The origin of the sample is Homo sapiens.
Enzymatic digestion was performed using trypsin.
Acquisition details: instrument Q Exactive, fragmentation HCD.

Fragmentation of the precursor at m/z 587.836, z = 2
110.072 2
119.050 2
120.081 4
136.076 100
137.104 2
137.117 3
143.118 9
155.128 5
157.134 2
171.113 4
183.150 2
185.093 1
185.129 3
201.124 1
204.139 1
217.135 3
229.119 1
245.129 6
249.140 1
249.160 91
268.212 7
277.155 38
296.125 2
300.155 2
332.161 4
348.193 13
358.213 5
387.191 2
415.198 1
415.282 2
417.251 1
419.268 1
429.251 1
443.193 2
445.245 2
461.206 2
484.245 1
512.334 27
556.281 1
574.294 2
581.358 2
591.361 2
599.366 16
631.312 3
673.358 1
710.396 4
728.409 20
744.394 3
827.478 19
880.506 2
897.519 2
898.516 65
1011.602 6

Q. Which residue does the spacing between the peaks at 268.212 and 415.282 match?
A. The distance between the peaks is 147.070, which fits the residue mass of phenylalanine (F), 147.068.

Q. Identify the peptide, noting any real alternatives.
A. YLAVESPFLK[+8.0142] (almost certain)

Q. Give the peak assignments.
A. [(120.081, "immonium F"), (136.076, "immonium Y"), (137.117, "y(1)-H2O+"), (143.118, "AV-CO internal"), (155.128, "y(1)+"), (157.134, "LA-CO internal"), (171.113, "AV internal"), (185.093, "SP internal"), (185.129, "LA internal"), (201.124, "VE-CO internal"), (217.135, "PF-CO internal"), (229.119, "VE internal"), (245.129, "PF internal"), (249.160, "a(2)+"), (268.212, "y(2)+"), (277.155, "b(2)+"), (300.155, "AVE internal"), (332.161, "SPF internal"), (348.193, "b(3)+"), (358.213, "PFL internal"), (387.191, "AVES internal"), (415.282, "y(3)+"), (429.251, "b(4)-H2O+"), (445.245, "SPFL internal"), (461.206, "ESPF internal"), (512.334, "y(4)+"), (581.358, "y(5)-H2O+"), (599.366, "y(5)+"), (710.396, "y(6)-H2O+"), (728.409, "y(6)+"), (827.478, "y(7)+"), (880.506, "y(8)-H2O+"), (898.516, "y(8)+"), (1011.602, "y(9)+")]

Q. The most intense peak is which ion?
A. Peak at m/z 136.076, assigned immonium Y: the immonium ion of tyrosine.

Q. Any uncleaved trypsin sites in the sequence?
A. Zero.